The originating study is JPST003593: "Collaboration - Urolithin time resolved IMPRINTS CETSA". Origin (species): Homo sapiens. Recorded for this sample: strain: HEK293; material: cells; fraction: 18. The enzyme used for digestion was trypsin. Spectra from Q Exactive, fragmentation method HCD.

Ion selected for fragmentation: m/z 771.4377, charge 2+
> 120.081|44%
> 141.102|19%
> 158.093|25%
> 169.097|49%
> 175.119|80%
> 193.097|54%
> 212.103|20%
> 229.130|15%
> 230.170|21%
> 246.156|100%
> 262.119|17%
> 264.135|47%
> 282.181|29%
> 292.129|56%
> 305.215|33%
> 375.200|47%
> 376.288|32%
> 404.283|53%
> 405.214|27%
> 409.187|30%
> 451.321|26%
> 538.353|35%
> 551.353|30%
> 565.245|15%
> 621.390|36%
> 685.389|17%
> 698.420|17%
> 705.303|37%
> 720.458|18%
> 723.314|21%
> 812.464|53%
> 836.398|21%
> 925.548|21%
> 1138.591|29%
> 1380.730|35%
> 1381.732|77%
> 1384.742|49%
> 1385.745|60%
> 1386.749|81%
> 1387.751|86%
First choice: [+304.2071]-VFFNILEEAR (confident)
Modifications: a TMTpro tag on the N-terminus
Precursor mass error: +2.2 ppm
Explained intensity: 39%
Backbone bonds with an ion: 8 of 9
Protein's organism: Homo sapiens
Peak annotations: imm. F = 120.081, y(1)-NH3 = 158.093, y(1) = 175.119, y(2)-NH3 = 229.130, y(2) = 246.156, cleaved tag = 305.215, y(3) = 375.200, a(1) = 376.288, b(1) = 404.283, FFN internal = 409.187, b(2) = 551.353, b(3) = 698.420, b(4) = 812.464, b(5) = 925.548, y(9) = 1138.591